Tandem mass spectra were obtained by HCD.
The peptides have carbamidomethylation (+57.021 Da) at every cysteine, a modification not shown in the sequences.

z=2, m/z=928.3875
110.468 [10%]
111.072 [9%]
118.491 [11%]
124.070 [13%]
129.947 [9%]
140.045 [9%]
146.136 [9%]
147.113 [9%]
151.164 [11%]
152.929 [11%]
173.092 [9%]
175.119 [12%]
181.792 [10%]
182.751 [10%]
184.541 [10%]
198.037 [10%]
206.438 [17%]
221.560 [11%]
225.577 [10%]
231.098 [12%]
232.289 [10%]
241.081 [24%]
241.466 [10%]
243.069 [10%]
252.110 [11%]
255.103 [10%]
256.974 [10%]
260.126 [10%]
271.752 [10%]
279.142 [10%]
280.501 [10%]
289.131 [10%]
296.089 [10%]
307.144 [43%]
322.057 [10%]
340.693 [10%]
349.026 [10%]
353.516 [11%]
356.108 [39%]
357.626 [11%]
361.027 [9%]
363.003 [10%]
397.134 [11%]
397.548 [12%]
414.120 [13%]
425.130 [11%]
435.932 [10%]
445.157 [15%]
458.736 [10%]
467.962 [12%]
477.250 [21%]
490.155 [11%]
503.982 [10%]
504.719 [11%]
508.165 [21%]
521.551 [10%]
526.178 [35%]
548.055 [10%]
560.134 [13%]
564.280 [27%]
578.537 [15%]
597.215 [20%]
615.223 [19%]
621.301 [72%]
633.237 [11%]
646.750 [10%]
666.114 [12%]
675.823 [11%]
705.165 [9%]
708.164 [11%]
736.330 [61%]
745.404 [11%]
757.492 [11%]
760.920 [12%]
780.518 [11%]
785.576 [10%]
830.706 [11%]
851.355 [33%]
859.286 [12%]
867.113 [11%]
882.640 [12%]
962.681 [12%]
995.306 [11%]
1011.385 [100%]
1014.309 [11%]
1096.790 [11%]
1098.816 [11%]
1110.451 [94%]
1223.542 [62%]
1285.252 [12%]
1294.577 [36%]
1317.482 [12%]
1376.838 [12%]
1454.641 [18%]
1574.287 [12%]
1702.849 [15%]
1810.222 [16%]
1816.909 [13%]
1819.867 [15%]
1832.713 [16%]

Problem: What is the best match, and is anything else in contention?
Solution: EEDSTALVCDN[Deamidated]GSGLCK
How sure: secure

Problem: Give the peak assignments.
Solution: 1011.385 y9; 1110.451 y10; 621.301 y6; 1223.542 y11; 736.330 y7; 307.144 y2; 356.108 b3-H2O; 1294.577 y12; 851.355 y8; 564.280 y5; 241.081 b2-H2O; 477.250 y4; 615.223 b6-H2O; 231.098 a2; 633.237 b6; 289.131 y2-H2O; 260.126 STA internal; 147.113 y1; 173.092 TA internal